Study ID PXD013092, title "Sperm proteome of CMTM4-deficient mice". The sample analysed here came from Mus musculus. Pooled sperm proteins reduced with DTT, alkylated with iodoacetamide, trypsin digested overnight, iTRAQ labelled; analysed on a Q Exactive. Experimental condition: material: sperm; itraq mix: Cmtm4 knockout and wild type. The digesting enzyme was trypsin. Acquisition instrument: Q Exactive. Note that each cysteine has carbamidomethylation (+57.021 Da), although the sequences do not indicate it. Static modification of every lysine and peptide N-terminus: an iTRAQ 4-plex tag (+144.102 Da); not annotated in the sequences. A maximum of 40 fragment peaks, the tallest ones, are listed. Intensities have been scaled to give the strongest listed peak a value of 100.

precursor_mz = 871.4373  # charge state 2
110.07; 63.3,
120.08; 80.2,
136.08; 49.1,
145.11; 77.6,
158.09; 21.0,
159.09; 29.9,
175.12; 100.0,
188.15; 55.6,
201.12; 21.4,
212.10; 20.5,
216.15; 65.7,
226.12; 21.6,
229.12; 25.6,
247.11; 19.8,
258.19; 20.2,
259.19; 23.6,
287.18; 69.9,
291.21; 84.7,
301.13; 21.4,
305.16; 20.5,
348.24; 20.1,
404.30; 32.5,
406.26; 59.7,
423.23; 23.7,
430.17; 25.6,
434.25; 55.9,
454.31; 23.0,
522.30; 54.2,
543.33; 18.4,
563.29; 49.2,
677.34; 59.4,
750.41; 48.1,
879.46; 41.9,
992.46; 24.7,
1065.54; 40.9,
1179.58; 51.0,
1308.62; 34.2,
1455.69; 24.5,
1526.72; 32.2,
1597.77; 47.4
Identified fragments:
175.12  y1 +R
423.23  y3 +TF
522.30  y4 +V
750.41  y6 +VE
879.46  y7 +E
1065.54  y8 +W
1179.58  y9 +N
1308.62  y10 +E
1455.69  y11 +F
1526.72  y12 +A
216.15  b1 +A
287.18  b2 +A
434.25  b3 +F
563.29  b4 +E
677.34  b5 +N
992.46  b7 +WE
158.09  y1-NH3
305.16  y2-NH3
188.15  a1
259.19  a2
406.26  a3
201.12  internal VT
229.12  internal EV
301.13  internal NW
430.17  internal ENW
120.08  imm(F)
159.09  imm(W)
145.11  cleaved tag
Sequence: AAFENWEVEVTFR [99%]
Molecular formula: C78[13C]3H116N19[15N]O23; Calculated mass: 1740.8593 Da; Precursor error: +0.4 ppm; Matched intensity: 75%; Cleavages seen: 10 of 12; Source protein: Protein ERGIC-53 (Lman1, Q9D0F3); Protein's organism: Mus musculus; Observed mass: 1740.860 Da; Stretches of unproven order: V8-E9, T11-F12